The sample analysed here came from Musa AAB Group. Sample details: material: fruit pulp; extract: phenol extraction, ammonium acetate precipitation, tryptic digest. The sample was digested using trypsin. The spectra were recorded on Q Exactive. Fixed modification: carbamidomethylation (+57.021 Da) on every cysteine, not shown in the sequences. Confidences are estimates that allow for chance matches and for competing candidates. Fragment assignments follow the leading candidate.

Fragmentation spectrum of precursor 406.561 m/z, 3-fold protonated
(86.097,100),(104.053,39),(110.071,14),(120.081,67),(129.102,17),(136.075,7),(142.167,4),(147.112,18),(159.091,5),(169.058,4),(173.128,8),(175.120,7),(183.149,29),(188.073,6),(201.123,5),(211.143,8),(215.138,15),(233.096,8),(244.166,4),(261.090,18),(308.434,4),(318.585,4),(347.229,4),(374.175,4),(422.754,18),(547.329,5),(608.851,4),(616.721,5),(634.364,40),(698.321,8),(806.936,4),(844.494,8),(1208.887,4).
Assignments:
y1 +K	147.11
y2 +P	244.17
y4 +FR	547.33
y5 +S	634.36
y7 +PI	844.49
y7^2	422.75
b2 +ME	261.09
b3 +I	374.18
y1-18	129.10
a2	233.10
int IS-28	173.13
int IP-28	183.15
int IS	201.12
int IP	211.14
immonium L/I	86.10
immonium M	104.05
immonium F	120.08
Candidate: MEIPISFRPK
Match probability: 99%
Modified residues: none
Formula: C56H92N14O14S
Theoretical neutral mass: 1216.6638 Da
Share of listed intensity explained: 80%
Bond coverage: 6 of 9
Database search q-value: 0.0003